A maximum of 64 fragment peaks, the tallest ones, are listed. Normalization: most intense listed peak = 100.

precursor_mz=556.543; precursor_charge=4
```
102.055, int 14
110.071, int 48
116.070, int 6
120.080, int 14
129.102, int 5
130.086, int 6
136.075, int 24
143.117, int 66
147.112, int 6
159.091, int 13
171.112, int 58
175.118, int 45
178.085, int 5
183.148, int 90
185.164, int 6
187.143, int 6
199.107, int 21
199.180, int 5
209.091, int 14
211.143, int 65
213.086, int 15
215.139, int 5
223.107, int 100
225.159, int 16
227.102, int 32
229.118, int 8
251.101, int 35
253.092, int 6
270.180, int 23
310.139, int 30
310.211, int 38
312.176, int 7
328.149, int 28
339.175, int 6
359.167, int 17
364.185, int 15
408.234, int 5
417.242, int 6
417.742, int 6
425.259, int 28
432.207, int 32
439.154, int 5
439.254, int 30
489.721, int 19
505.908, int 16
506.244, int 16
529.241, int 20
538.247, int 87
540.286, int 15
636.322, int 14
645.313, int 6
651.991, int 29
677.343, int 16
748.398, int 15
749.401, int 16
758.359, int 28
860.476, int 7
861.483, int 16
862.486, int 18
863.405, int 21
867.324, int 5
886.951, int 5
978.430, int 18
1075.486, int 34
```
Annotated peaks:
mz,ion
102.055,immonium E
110.071,immonium H
143.117,a2
171.112,b2
175.118,y1
183.148,internal PI-CO
187.143,internal TL-CO
199.107,internal EP-CO
209.091,internal EP-H2O
211.143,internal PI
213.086,internal PD
215.139,internal TL
227.102,internal EP
229.118,internal VE
253.092,internal HD
270.180,b3
310.139,internal PET-H2O
310.211,internal LVP
312.176,y2
328.149,internal PET
339.175,y5^2
359.167,y9^3
408.234,y3-NH3
425.259,y3
432.207,y7^2
439.154,internal DGEH
439.254,internal PIVE
489.721,y8^2
505.908,y13^3
506.244,y13^3 M+1
529.241,y9-H2O^2
538.247,y9^2
540.286,y4
645.313,y11^2
651.991,y17^3
677.343,y5
758.359,y13^2
863.405,y7
978.430,y8
1075.486,y9
Top hit: GLVPIVEPETLPDGEHDLHR
Match confidence: high, 99%
Other possibilities: none found
Explained intensity: 75% | Cleavages seen: 12 of 19 | Termini: one end was not made by the enzyme

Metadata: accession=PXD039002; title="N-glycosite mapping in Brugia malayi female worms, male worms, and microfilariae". Material from Brugia malayi was analysed. The proteins underwent trypsin digestion. Acquisition details: instrument Q Exactive, fragmentation HCD.